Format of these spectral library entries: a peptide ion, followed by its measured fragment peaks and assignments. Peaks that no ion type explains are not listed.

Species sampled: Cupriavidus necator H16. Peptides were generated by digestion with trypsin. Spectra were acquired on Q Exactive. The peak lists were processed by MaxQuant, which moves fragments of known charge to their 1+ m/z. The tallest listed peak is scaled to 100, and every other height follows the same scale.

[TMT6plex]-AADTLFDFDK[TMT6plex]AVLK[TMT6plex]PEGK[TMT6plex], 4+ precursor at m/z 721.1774
120.082	3	Imm-F
230.171	20	whole tag
273.214	2	a1
301.208	3	b1
372.246	2	b2
376.277	3	y1
433.299	5	y2
487.274	8	b3
562.341	1	y3
588.320	3	b4
659.394	18	y4
701.403	3	b5
848.472	2	b6
963.498	8	b7
1016.655	3	y5
1129.736	3	y6
1225.597	4	b9
1228.806	2	y7
1299.841	2	y8
1582.853	2	b10
1653.892	4	b11
1657.103	19	y9
1752.960	3	b12
1866.044	3	b13
1919.199	14	y11
2181.285	1	y13
2195.314	2	a14
2223.302	9	b14
2395.419	4	y15
2881.691	100	precursor
Posterior probability: 0.99

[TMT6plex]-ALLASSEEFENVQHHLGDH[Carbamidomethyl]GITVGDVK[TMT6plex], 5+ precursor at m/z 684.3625
101.072	6	Imm-Q
102.056	36	Imm-E
110.072	19	Imm-H
120.082	45	Imm-F
189.088	9	internal SE-CO
199.073	7	internal SE-H2O
217.083	12	internal SE
230.172	30	whole tag
241.084	6	internal EE-H2O
249.125	11	internal EF-CO
259.094	7	internal EE
273.214	6	a1
277.120	12	internal EF
301.209	20	b1
346.126	6	internal SEE
376.278	55	y1
386.299	7	a2
391.163	7	internal FEN
414.294	70	b2
475.347	42	y2
499.383	7	a3
527.378	100	b3
590.374	11	y3
598.415	76	b4
647.395	53	y4
667.437	27	b5-H2O
746.464	20	y5
754.469	21	b6-H2O
772.479	12	b6
847.511	36	y6
901.520	11	b7
960.598	6	y7
1017.617	15	y8
1030.563	11	b8
1211.693	6	y9
1496.827	12	y12
1633.892	24	y13
1770.957	14	y14
1898.998	5	y15
2112.117	8	y17
2223.144	6	y18-H2O
2241.160	7	y18
2388.229	9	y19
2499.263	8	y20-H2O
2733.346	5	y22
Posterior probability: 0.90

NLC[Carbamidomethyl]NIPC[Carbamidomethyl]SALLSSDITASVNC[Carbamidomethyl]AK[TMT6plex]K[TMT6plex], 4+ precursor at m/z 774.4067
133.044	16	Imm-C(cam)
183.114	6	internal LS-H2O
200.140	29	a2
201.124	9	internal LS
228.135	19	b2
230.097	7	internal PC[Carbamidomethyl]-CO
230.171	43	whole tag
258.092	16	internal PC[Carbamidomethyl]
272.089	7	internal SSD-H2O
275.082	21	internal C[Carbamidomethyl]N
290.100	9	internal SSD
327.115	8	internal PC[Carbamidomethyl]S-H2O
345.124	12	internal PC[Carbamidomethyl]S
376.277	27	y1
388.167	26	b3
403.186	5	internal LSSD
416.161	20	internal PC[Carbamidomethyl]SA
501.250	11	internal LC[Carbamidomethyl]NI
502.210	16	b4
529.246	18	internal PC[Carbamidomethyl]SAL
587.300	8	a5
598.266	14	b5-NH3
615.294	44	b5
642.330	9	internal PC[Carbamidomethyl]SALL
733.536	11	y2
804.574	6	y3
964.605	14	y4
1012.437	7	b9-H2O
1030.445	13	b9
1078.647	48	y5
1143.529	6	b10
1177.717	24	y6
1264.748	68	y7
1335.785	63	y8
1419.811	6	y9-NH3
1436.833	100	y9
1549.916	32	y10
1664.944	23	y11
1751.976	28	y12
1820.995	10	y13-H2O
1839.007	50	y13
1952.091	19	y14
Posterior probability: 0.99